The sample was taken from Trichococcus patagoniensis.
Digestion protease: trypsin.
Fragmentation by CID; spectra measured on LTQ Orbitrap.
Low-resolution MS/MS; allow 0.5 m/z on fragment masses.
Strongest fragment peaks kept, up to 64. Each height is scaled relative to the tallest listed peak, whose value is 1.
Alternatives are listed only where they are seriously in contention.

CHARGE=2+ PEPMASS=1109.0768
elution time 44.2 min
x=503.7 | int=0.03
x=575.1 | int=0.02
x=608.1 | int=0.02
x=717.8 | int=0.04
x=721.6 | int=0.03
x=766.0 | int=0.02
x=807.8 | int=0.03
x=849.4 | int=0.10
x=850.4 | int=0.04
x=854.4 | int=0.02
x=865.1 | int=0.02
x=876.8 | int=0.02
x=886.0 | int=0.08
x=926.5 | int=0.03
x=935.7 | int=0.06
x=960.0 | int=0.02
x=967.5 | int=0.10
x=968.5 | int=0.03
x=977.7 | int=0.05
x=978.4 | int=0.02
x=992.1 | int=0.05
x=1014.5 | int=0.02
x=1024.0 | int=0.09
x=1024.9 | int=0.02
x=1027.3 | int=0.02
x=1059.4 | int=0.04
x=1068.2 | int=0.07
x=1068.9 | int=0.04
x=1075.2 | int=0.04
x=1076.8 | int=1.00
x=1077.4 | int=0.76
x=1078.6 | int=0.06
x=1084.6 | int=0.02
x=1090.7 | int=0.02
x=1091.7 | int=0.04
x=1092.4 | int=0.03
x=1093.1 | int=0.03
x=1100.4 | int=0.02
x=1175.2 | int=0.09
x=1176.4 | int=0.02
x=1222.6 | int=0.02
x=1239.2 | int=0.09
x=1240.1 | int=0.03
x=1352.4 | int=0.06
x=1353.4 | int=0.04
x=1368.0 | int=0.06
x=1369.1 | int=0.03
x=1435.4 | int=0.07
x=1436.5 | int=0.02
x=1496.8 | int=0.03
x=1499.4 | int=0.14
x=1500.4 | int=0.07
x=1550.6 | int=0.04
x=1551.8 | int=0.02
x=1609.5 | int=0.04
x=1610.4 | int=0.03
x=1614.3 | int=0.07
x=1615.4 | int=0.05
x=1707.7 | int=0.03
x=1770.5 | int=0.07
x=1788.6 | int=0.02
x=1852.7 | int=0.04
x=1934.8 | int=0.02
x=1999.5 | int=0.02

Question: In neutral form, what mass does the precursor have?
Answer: 2216.139 Da, which is the difference m/z − 1.00728 multiplied by 2.

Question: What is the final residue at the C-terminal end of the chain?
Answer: Lysine [K].

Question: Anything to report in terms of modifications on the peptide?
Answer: Yes. On the peptide: oxidation on M10.

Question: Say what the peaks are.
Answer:
  608.1 y5
  849.4 y7
  1092.4 y9
  1239.2 y10
  1352.4 y11
  1499.4 y12
  807.8 y13 2+
  1770.5 y15
  967.5 y16 2+
  1024.0 y17 2+
  1059.4 y18 2+
  865.1 b8
  978.4 b9
  1609.5 b14
  1852.7 b16
  1999.5 b17
  1075.2 y9-NH3
  575.1 a6
  850.4 y7 13C
  1240.1 y10 13C
  1353.4 y11 13C
  1500.4 y12 13C
  1610.4 b14 13C

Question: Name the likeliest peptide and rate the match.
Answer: {"VALYGVDFLM(ox)QDKLNEFAK": 0.99}

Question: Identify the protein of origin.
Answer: Formate acetyltransferase (C8U37_10827, A0A2T5IKY9), residues 177 to 195.

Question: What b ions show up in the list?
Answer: b8, b9, b14, b16 and b17.